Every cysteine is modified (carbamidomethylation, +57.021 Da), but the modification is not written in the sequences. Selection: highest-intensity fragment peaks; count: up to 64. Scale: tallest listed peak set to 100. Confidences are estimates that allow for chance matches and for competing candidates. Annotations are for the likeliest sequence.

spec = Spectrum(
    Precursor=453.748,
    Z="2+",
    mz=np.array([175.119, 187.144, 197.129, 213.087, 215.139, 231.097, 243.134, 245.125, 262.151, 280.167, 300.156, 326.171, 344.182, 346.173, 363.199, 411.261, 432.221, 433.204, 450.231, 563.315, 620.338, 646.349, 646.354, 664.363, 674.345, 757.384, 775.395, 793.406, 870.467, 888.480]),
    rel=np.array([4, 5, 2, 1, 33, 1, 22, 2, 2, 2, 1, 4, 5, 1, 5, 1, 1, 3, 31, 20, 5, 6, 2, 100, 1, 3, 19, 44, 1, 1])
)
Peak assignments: {"175.12": "y1", "213.09": "int ET-H2O", "215.14": "a2", "231.10": "int ET", "243.13": "b2", "245.13": "y2-NH3", "262.15": "y2", "326.17": "b3-H2O", "344.18": "b3", "346.17": "y3-NH3", "363.20": "y3", "432.22": "y4-H2O", "433.20": "y4-NH3", "450.23": "y4", "563.32": "y5", "646.35": "y6-H2O", "664.36": "y6", "775.40": "y7-H2O", "793.41": "y7"}
Ranking:
  IETLSTSR, probability 99%
PTMs: none; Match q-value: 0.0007; Protein match: Eukaryotic translation initiation factor 4 gamma 2 (LOC113508571, A0A7E5X4D0); Protein positions: 138-145; Taxon: Trichoplusia ni; Order not fixed by the main ion series: none

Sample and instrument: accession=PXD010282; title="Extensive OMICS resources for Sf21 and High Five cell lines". Species listed for the study: Spodoptera frugiperda and Trichoplusia ni. Recorded for this sample: strain: High Five; material: cells; extract: tryptic peptides, high pH reversed-phase prefractionated; method: MaxQuant Andromeda peak list, HCD FTMS. The digesting enzyme was trypsin. Multiply charged fragments may be listed at their singly charged m/z, since the data were charge-deconvoluted.